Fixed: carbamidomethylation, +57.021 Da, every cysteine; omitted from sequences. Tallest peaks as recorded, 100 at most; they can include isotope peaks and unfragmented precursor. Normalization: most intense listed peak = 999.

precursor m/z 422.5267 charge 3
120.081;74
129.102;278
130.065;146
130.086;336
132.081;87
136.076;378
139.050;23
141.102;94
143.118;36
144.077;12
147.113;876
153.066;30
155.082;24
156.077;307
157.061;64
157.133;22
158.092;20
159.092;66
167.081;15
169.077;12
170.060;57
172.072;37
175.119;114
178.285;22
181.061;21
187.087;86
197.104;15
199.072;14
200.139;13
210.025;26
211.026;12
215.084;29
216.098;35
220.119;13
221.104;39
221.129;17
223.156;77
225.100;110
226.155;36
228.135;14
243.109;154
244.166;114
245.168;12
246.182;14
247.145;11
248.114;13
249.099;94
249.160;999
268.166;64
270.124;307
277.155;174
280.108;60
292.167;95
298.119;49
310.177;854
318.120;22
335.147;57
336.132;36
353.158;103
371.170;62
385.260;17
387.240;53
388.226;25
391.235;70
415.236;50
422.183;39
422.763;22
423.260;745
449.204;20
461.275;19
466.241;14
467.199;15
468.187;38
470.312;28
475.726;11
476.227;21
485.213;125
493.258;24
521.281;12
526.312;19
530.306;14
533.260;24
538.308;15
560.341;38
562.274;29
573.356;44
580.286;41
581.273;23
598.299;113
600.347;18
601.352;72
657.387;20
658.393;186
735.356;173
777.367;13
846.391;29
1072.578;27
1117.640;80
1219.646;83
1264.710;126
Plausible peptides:
- EWSQHINGASH (0.99)
Modifications: none
Elemental formula: C54H76N18O18
Calculated mass: 1264.5585 Da
Precursor error: -0.2 ppm
Matched intensity: 15%
Backbone bonds with an ion: 7 of 10
Protein: Matrin-3 (Matr3, Q8K310)
Observed mass: 1264.558 Da
Ion assignments:
* 156.077 = y1
* 243.109 = y2
* 371.170 = y4
* 485.213 = y5
* 598.299 = y6
* 735.356 = y7
* 475.726 = y9 2+
* 225.100 = y2-H2O
* 353.158 = y4-H2O
* 467.199 = y5-H2O
* 468.187 = y5-NH3
* 580.286 = y6-H2O
* 581.273 = y6-NH3
* 846.391 = y8-NH3
* 298.119 = b2-H2O
* 159.092 = immonium W

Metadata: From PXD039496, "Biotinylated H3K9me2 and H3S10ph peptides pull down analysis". Source organism: Mus musculus. Conditions of this sample: strain: EGFP-SSC cell line; material: spermatogonial stem cell lysate; treatment: H3S10ph peptide bait; time: 48 h differentiation co-culture; extract: biotin-streptavidin peptide pull-down, on-bead digest. The protease here was trypsin. Acquisition instrument: Orbitrap Fusion Lumos. Fragment m/z values are singly charged equivalents where a charge could be assigned, and as recorded otherwise.